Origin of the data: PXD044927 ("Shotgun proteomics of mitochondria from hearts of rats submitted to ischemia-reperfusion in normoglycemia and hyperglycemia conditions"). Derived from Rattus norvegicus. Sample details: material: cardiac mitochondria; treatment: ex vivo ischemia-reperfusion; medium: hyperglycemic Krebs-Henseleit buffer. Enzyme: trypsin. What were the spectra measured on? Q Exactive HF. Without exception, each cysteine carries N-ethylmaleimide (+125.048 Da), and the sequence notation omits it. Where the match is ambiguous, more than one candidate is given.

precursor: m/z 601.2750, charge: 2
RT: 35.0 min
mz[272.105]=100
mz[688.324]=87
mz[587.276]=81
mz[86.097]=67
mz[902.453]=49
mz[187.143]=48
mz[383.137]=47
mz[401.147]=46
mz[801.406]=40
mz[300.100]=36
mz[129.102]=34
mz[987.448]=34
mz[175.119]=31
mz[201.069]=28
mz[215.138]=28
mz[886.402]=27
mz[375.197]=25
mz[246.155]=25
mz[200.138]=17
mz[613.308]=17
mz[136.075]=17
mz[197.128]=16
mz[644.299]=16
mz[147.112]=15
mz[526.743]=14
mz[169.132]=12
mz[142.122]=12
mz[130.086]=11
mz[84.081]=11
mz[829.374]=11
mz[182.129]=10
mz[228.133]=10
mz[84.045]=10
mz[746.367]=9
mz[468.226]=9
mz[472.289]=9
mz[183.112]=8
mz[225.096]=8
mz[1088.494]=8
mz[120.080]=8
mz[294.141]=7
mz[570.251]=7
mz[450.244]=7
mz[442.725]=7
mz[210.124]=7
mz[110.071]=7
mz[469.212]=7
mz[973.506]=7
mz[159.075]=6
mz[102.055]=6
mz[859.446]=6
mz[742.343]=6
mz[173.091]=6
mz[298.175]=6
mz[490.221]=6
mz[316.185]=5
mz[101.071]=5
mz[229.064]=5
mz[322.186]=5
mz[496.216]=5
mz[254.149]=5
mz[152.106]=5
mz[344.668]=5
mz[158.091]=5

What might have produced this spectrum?
CATITPDEAR
Match confidence: 90%

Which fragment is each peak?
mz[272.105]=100 [a(2)]
mz[688.324]=87 [y(6)]
mz[587.276]=81 [y(5)]
mz[86.097]=67 [imm. L/I]
mz[902.453]=49 [y(8)]
mz[187.143]=48 [TI-CO internal]
mz[383.137]=47 [b(3)-H2O]
mz[401.147]=46 [b(3)]
mz[801.406]=40 [y(7)]
mz[300.100]=36 [b(2)]
mz[129.102]=34 [unknown]
mz[987.448]=34 [unknown]
mz[175.119]=31 [y(1)]
mz[201.069]=28 [a(1)]
mz[215.138]=28 [TI internal]
mz[886.402]=27 [unknown]
mz[375.197]=25 [y(3)]
mz[246.155]=25 [y(2)]
mz[200.138]=17 [unknown]
mz[613.308]=17 [unknown]
mz[136.075]=17 [unknown]
mz[197.128]=16 [TI-H2O internal]
mz[644.299]=16 [unknown]
mz[147.112]=15 [unknown]
mz[526.743]=14 [unknown]
mz[169.132]=12 [unknown]
mz[142.122]=12 [unknown]
mz[130.086]=11 [unknown]
mz[84.081]=11 [unknown]
mz[829.374]=11 [unknown]
mz[182.129]=10 [unknown]
mz[228.133]=10 [unknown]
mz[84.045]=10 [imm. E-H2O]
mz[746.367]=9 [unknown]
mz[468.226]=9 [unknown]
mz[472.289]=9 [unknown]
mz[183.112]=8 [unknown]
mz[225.096]=8 [unknown]
mz[1088.494]=8 [unknown]
mz[120.080]=8 [unknown]
mz[294.141]=7 [y(5)(2+)]
mz[570.251]=7 [y(5)-NH3]
mz[450.244]=7 [unknown]
mz[442.725]=7 [y(8)-H2O(2+)]
mz[210.124]=7 [unknown]
mz[110.071]=7 [unknown]
mz[469.212]=7 [unknown]
mz[973.506]=7 [unknown]
mz[159.075]=6 [unknown]
mz[102.055]=6 [imm. E]
mz[859.446]=6 [unknown]
mz[742.343]=6 [unknown]
mz[173.091]=6 [AT internal]
mz[298.175]=6 [TIT-H2O internal]
mz[490.221]=6 [y(4)]
mz[316.185]=5 [TIT internal]
mz[101.071]=5 [unknown]
mz[229.064]=5 [unknown]
mz[322.186]=5 [unknown]
mz[496.216]=5 [b(4)-H2O]
mz[254.149]=5 [unknown]
mz[152.106]=5 [unknown]
mz[344.668]=5 [y(6)(2+)]
mz[158.091]=5 [y(1)-NH3]

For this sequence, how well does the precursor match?
Taking 601.2795 as the calculated m/z, the error equals -7.5 ppm.

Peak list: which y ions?
y1, y2, y3, y4, y5, y6, y7 and y8.